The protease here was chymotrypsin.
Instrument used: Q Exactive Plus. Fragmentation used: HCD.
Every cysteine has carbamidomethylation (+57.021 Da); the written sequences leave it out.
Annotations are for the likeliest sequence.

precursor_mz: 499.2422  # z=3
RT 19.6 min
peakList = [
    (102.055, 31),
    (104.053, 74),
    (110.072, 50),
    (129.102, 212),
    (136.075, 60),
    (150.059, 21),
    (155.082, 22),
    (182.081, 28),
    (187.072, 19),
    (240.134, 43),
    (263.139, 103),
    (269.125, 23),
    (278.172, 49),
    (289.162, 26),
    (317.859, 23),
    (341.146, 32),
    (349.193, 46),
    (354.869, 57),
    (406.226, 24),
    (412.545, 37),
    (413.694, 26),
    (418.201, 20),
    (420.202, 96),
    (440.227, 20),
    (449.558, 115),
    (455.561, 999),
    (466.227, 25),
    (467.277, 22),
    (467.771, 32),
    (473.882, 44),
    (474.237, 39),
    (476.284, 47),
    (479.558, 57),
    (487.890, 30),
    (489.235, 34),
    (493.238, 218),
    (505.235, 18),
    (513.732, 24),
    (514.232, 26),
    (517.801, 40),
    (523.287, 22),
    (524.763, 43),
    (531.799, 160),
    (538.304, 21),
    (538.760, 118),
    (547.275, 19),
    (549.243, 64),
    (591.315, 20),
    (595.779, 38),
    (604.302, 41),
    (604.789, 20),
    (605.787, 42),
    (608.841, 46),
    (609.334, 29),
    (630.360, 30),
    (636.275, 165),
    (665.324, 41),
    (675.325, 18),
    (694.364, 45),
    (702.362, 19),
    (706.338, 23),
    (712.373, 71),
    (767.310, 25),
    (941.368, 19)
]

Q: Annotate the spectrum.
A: 102.055 (a1) | 104.053 (Imm-M) | 150.059 (y1) | 269.125 (b2-NH3) | 278.172 (b4^2) | 420.202 (y3) | 474.237 (b8^2) | 493.238 (precursor-H2O^3) | 538.304 (b4-NH3) | 538.760 (b9^2) | 549.243 (y4) | 595.779 (b10^2) | 605.787 (y10^2) | 636.275 (y5) | 665.324 (b11-NH3^2) | 675.325 (y11-NH3^2) | 712.373 (b6-NH3) | 767.310 (y6) | 941.368 (y8)

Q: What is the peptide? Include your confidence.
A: ERLRSSMSENRM
Match confidence: 0.99

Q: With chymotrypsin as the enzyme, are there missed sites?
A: The missed-cleavage count is 1, with no cut after L3.